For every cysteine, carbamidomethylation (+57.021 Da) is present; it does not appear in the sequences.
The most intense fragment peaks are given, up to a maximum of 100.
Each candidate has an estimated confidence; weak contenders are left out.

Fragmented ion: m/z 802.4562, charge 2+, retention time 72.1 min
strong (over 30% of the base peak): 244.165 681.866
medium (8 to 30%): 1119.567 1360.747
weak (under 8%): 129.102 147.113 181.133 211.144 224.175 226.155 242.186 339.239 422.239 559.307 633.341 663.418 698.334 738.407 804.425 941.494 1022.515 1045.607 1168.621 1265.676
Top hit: KLPPGGIPGIDLSDPK (confidence 0.50); KLPPGGLPGIDLSDPK (confidence 0.50)
These differ only by I and L, which have the same mass.
Precursor neutral mass: 1602.898 Da
Annotated peaks (first sequence):
681.866: y14++
244.165: y2+
1360.747: b14+
129.102: y1-H2O+
941.494: y9+
1265.676: y13+
422.239: internal PPGGI
226.155: y2-H2O+
559.307: y5+
633.341: y13++
663.418: b7+
738.407: y15++
224.175: b2-H2O+
242.186: b2+
339.239: b3+
211.144: internal LP
147.113: y1+
1045.607: b11+
1168.621: y12+

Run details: Sample source (organism): Homo sapiens. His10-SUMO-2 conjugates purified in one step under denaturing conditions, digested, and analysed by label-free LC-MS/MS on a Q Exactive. The sample: strain: U2OS; treatment: hydroxyurea; time: 2 h; extract: His10-SUMO-2 conjugate purification (denaturing). The sample was digested using trypsin. The fragmentation method was HCD.